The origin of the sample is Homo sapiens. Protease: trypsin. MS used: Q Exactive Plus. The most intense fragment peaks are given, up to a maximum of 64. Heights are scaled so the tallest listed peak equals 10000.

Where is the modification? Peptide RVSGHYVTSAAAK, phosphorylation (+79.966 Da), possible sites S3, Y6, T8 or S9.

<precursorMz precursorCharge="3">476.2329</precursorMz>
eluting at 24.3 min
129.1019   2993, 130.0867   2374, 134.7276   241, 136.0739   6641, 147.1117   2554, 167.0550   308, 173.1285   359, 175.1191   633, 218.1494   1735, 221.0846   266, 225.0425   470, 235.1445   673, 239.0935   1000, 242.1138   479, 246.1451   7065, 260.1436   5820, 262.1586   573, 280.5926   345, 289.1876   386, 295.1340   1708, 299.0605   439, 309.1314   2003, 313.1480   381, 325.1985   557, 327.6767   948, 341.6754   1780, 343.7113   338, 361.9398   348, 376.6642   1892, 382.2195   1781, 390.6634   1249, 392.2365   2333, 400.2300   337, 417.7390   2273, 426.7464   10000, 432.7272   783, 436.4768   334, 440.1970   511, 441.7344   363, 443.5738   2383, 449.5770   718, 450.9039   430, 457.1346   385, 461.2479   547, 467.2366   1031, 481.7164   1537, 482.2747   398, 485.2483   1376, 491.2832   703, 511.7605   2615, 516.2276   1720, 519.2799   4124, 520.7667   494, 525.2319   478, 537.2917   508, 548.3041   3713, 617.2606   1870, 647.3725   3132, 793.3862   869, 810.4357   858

What is seen for b5++ at 309.1314, b5 at 617.2606 and y8 at 810.4357 fits S3 and does not fit Y6. b5++ at 309.1314, y6 at 548.3041 and y7 at 647.3725: consistent with S3, not with T8. It is S3, and not S9, that fits b5++ at 309.1314, y6 at 548.3041 and y7 at 647.3725. The peptide is RVS[+79.9663]GHYVTSAAAK, with the modification on S3.

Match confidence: 0.99
Peak assignments: y1 = 147.1117, y2 = 218.1494, y3 = 289.1876, y6 = 548.3041, y7 = 647.3725, y8 = 810.4357, b5 = 617.2606, b5++ = 309.1314, b6++ = 390.6634, b7++ = 440.1970, y1-H2O = 129.1019, y1-NH3 = 130.0867, b3-H3PO4 = 325.1985, b4-H3PO4 = 382.2195, b5-H3PO4 = 519.2799, b5-H3PO4++ = 260.1436, b6-H3PO4++ = 341.6754, b8-H3PO4++ = 441.7344, b8-H2O++ = 481.7164, b9-H3PO4++ = 485.2483, b9-H2O++ = 525.2319, b10-H3PO4++ = 520.7667, precursor-H3PO4+++ = 443.5738, imm Y = 136.0739